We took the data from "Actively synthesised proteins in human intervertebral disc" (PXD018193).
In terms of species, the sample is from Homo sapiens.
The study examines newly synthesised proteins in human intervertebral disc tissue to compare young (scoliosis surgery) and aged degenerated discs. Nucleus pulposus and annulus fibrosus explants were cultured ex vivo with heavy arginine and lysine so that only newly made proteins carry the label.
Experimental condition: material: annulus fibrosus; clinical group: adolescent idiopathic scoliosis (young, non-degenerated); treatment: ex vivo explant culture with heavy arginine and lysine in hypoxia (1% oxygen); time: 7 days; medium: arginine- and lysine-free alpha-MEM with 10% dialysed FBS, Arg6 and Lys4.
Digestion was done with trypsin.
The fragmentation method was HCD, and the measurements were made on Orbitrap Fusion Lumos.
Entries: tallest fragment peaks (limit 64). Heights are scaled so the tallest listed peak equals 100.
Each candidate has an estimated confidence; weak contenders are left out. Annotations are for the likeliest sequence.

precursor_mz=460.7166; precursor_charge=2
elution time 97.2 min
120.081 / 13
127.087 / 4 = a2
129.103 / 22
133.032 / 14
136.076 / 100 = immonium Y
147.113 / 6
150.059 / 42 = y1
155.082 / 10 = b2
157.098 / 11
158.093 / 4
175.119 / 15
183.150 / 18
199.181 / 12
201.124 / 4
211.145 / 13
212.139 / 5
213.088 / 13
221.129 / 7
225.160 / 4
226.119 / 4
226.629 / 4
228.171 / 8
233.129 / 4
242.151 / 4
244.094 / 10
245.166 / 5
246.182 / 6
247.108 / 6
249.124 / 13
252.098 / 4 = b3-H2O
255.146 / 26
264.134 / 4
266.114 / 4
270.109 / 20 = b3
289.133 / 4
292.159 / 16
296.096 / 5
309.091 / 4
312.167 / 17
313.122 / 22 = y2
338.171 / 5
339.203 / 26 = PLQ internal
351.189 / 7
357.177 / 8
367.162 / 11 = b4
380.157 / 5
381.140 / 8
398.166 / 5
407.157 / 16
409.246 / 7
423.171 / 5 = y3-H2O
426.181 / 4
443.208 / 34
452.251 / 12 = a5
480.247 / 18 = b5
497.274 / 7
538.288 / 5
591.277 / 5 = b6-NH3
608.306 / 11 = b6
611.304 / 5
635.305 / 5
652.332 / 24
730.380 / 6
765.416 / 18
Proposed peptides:
1. GPDPLQYM | 99%
Calculated mass: 919.4110 Da; Intensity explained: 38%; Observed mass: 919.419 Da; Specificity: one end was not made by the enzyme; Order not shown by the fragments: G1-P2